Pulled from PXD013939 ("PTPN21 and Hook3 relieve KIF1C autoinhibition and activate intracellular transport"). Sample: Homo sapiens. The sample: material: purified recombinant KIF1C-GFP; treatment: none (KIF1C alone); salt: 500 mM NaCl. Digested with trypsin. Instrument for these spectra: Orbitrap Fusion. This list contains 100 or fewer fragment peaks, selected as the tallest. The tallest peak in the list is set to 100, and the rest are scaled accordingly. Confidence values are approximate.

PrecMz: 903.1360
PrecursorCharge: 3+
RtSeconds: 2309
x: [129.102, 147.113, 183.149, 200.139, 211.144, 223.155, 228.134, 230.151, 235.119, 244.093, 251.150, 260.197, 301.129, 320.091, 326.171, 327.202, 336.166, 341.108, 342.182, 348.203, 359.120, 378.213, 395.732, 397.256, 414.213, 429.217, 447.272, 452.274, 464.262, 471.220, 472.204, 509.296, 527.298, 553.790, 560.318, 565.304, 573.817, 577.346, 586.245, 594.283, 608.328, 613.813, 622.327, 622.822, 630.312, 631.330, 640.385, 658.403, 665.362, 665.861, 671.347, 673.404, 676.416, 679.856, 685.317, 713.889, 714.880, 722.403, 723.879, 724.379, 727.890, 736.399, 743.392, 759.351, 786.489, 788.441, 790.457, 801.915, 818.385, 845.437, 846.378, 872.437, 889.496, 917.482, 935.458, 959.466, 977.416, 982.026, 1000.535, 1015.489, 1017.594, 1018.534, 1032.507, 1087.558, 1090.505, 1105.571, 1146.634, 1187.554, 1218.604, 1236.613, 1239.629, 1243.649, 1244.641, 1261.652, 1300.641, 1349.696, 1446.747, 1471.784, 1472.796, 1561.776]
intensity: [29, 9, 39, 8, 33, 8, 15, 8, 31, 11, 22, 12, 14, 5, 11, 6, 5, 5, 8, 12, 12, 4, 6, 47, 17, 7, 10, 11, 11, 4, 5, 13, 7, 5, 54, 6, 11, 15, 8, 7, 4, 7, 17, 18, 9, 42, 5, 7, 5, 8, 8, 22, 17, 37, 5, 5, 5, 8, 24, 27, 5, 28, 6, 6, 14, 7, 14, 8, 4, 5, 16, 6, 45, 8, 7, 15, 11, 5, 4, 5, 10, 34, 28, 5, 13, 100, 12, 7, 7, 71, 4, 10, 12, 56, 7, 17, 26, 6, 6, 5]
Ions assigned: 129.102 [y1-18], 147.113 [y1], 183.149 [internal-PL-28], 200.139 [internal-NL-28], 211.144 [internal-PL], 223.155 [internal-HL-28], 228.134 [internal-NL], 230.151 [b2], 235.119 [internal-PH], 244.093 [internal-NE], 251.150 [internal-HL], 260.197 [y2], 301.129 [internal-YH], 320.091 [internal-SEC], 326.171 [internal-DPL], 327.202 [b3], 336.166 [internal-TPH], 341.108 [internal-NED-18], 342.182 [internal-PLM], 348.203 [internal-PHL], 359.120 [internal-NED], 395.732 [b7(2+)], 397.256 [y3], 414.213 [internal-LYH], 429.217 [internal-PLMS], 447.272 [internal-PHLV], 452.274 [b8(2+)], 464.262 [b4], 471.220 [internal-NLNE], 472.204 [internal-LNED], 509.296 [b9(2+)], 527.298 [internal-LLYH], 560.318 [y4], 565.304 [b10-17(2+)], 573.817 [b10(2+)], 577.346 [b5], 622.327 [b11-18(2+)], 622.822 [b11-17(2+)], 631.330 [b11(2+)], 658.403 [b6-18], 671.347 [b12-17(2+)], 673.404 [y5], 676.416 [b6], 679.856 [b12(2+)], 714.880 [y12-18(2+)], 723.879 [y12(2+)], 724.379 [y12(2+) M+1], 727.890 [b13-17(2+)], 736.399 [b13(2+)], 786.489 [y6], 790.457 [b7], 801.915 [b14(2+)], 845.437 [b15(2+)], 889.496 [y7], 1000.535 [y8-18], 1018.534 [y8], 1087.558 [y9-18], 1105.571 [y9], 1146.634 [b10], 1218.604 [y10-18], 1236.613 [y10], 1239.629 [y21(2+)], 1243.649 [b11-18], 1261.652 [b11], 1349.696 [y11], 1446.747 [y12], 1471.784 [b13], 1472.796 [b13 M+1], 1561.776 [y13]
Ranked matches:
  KTPHLVNLNEDPLMSECLLYHIK - high
Modifications: none; Theoretical neutral mass: 2706.3873 Da; Error: -0.4 ppm; Backbone bonds with an ion: 21 of 22; Protein: Kinesin-like protein KIF1C (KIF1C, O43896); Precursor neutral mass: 2706.386 Da; Residues the ladder does not order: K1-T2